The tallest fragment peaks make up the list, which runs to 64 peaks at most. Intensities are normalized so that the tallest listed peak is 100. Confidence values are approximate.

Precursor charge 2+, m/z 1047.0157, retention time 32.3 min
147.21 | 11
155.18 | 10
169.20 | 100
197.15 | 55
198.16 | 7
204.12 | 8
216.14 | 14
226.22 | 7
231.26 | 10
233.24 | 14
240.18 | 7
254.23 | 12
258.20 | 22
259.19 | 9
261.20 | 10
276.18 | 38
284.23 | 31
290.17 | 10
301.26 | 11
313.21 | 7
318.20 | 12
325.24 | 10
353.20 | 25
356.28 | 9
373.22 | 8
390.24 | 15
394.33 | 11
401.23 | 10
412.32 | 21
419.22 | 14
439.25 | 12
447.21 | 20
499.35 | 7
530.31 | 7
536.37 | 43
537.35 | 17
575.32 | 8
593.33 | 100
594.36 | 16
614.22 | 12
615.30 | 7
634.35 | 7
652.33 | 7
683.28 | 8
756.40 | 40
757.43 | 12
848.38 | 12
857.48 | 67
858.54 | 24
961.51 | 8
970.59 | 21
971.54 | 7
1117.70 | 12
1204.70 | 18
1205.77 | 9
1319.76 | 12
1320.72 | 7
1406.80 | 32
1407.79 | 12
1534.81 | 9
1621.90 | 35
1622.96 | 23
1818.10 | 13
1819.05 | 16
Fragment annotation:
y5	593.33
y7	857.48
y4	536.37
y6	756.40
y2 or b2	276.18
y14	1621.90
y12	1406.80
y7 isotope	858.54
y14 isotope	1622.96
b2-H2O or y2-H2O	258.20
y8	970.59
y10	1204.70
y4 isotope	537.35
y5 isotope	594.36
b16 or y16	1818.10
y9	1117.70
y11 or b12-H2O	1319.76
y12 isotope	1407.79
y3	439.25
y1	147.21
b3-NH3	356.28
y13	1534.81
y10 isotope	1205.77
y5-H2O	575.32
b3	373.22
y8 isotope	971.54
Best candidate: FKPVSQSDSFITYGPYEK [very high]
Mods: none
Chemical formula: C98H141N21O30
Calculated monoisotopic mass: 2092.0153 Da
Error: +0.7 ppm
Explained intensity: 52%
Bonds covered: 13 of 17
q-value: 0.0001
Source protein: Dolichyl-diphosphooligosaccharide--protein glycosyltransferase subunit 1 (Rpn1, A0A7M6UGK8)
Protein's organism: Apis mellifera
Residues whose order the peaks leave open: F1-P3, S7-D8, Y16-E17

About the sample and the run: The sample was obtained from Apis mellifera. The sample: material: hemocytes; extract: cell-surface tryptic shaving peptides. Proteolysis was carried out with trypsin. Instrument and fragmentation method: Orbitrap Exploris 240, HCD. Fragment masses are of low resolution, good to about 0.5 m/z.